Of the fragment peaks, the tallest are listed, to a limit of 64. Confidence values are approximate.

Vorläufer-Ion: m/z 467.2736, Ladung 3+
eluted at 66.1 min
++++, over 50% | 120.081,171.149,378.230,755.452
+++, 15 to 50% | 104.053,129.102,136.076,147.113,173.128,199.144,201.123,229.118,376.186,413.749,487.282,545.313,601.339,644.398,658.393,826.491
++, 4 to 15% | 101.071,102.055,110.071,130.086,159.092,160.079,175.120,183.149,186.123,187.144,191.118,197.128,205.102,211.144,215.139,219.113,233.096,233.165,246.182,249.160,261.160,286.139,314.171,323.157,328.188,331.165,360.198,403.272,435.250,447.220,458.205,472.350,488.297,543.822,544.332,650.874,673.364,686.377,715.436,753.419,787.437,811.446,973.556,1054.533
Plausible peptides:
* VVDLFAPIGKGQR | 99%
Modifications: none | Calculated monoisotopic mass: 1398.7983 Da | Order not fixed by the main ion series: G11-Q12
Peak identities: 101.071 is Q immonium, 120.081 is F immonium, 171.149 is a(2), 175.120 is y(1), 183.149 is int PI-CO, 186.123 is int GK, 191.118 is int FA-CO, 199.144 is b(2), 201.123 is int DL-CO, 211.144 is int PI, 219.113 is int FA, 229.118 is int DL, 233.165 is int LF-CO, 261.160 is int LF, 314.171 is b(3), 328.188 is int VDL, 360.198 is y(3), 376.186 is int DLF, 378.230 is y(7)²⁺, 413.749 is y(8)²⁺, 447.220 is int DLFA, 487.282 is y(9)²⁺, 488.297 is y(4), 543.822 is y(10)²⁺, 545.313 is y(5), 601.339 is y(11)²⁺, 650.874 is y(12)²⁺, 658.393 is y(6), 755.452 is y(7), 826.491 is y(8), 973.556 is y(9)

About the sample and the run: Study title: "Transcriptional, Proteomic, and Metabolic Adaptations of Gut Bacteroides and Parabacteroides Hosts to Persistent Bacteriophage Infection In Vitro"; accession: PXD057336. enzyme=trypsin. Spectra were recorded on Orbitrap Exploris 480 using HCD fragmentation.